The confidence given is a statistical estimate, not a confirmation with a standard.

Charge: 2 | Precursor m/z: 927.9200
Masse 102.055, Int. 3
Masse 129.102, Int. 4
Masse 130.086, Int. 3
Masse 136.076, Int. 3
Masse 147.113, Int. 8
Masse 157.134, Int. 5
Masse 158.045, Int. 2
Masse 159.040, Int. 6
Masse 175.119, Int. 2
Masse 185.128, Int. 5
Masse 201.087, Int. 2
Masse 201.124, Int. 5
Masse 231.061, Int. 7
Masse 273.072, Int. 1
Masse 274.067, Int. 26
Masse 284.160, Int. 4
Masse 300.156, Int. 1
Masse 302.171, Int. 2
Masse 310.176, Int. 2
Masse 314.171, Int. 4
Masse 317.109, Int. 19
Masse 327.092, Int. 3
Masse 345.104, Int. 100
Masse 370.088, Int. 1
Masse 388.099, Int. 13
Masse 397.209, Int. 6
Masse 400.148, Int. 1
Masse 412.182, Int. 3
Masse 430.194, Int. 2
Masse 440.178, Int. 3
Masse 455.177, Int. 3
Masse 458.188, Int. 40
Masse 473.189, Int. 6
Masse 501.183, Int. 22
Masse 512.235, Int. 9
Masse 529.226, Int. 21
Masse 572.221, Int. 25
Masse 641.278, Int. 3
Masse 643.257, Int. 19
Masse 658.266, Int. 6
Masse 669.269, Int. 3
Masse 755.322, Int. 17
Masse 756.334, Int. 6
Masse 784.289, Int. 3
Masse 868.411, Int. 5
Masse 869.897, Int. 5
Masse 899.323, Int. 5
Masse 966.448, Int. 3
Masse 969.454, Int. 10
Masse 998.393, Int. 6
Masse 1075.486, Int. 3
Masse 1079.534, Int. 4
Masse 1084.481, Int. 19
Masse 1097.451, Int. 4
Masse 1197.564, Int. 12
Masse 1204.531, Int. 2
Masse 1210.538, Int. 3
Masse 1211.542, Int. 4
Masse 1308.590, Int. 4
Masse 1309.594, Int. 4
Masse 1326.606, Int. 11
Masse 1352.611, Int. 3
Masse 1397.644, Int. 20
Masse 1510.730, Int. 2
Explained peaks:
y_1 +K	147.113
y_2 +Y	310.176
y_3 +S	397.209
y_4 +D	512.235
y_5 +E	641.278
y_6 +N	755.322
y_7 +L	868.411
y_8 +T	969.454
y_9 +D	1084.481
y_10 +L	1197.564
y_11 +E	1326.606
y_12 +A	1397.644
y_13 +I	1510.730
b_1 +[Carbamyl]-D	159.040
b_2 +D	274.067
b_3 +A	345.104
b_4 +I	458.188
b_5 +A	529.226
b_6 +E	658.266
y_1-H2O	129.102
y_1-NH3	130.086
y_11-H2O	1308.590
b_3-H2O	327.092
b_4-H2O	440.178
a_3	317.109
a_4	430.194
int AI-CO	157.134
int AI	185.128
int AE	201.087
int DAI	300.156
int IAE	314.171
immonium E	102.055
immonium Y	136.076
y_11-H2O isotope	1309.594
Possible sequences:
1. [Carbamyl]-DDAIAELDTLNEDSYK [99%]
Theoretical neutral mass: 1853.8167 Da | Cleavages seen: 15 of 15 | Stretches of unproven order: none

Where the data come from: The sample was sourced from Homo sapiens. Sample details: method: Q Exactive. Ions fragmented via HCD.